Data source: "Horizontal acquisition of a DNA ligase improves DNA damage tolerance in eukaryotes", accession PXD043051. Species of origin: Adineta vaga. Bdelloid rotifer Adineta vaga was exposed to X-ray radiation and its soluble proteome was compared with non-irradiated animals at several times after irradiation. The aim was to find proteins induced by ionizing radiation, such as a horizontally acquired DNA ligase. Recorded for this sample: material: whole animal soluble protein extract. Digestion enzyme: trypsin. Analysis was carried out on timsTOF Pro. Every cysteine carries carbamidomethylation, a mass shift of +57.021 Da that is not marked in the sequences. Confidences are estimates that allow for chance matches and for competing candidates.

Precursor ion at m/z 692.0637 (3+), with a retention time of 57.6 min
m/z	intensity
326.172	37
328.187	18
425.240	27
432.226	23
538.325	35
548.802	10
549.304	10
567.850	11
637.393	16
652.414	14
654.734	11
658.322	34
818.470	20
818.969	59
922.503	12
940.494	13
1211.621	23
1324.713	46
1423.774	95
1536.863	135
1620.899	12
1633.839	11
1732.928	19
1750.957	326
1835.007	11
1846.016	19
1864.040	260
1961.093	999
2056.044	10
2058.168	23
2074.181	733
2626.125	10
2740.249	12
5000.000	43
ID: IPIDVIVLDRPGKPEGPMK, probability 0.99
Modifications: none | Molecular formula: C94H160N24O26S | Share of listed intensity explained: 92% | Bonds covered: 12 of 18 | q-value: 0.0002 | Precursor neutral mass: 2073.169 Da
Fragment annotation:
326.172	37	internal-PID
328.187	18	internal-IDV
425.240	27	internal-PIDV
432.226	23	y4+
538.325	35	b5+
548.802	10	y10++
549.304	10	y10++ isotope
567.850	11	b10++
637.393	16	internal-PIDVIV
652.414	14	n/a
654.734	11	n/a
658.322	34	y6+
818.470	20	y15++
818.969	59	n/a
922.503	12	n/a
940.494	13	y9+
1211.621	23	y11+
1324.713	46	y12+
1423.774	95	y13+
1536.863	135	y14+
1620.899	12	n/a
1633.839	11	n/a
1732.928	19	n/a
1750.957	326	y16+
1835.007	11	n/a
1846.016	19	y17-H2O+
1864.040	260	y17+
1961.093	999	y18+
2056.044	10	n/a
2058.168	23	n/a
2074.181	733	precursor+
2626.125	10	n/a
2740.249	12	n/a
5000.000	43	n/a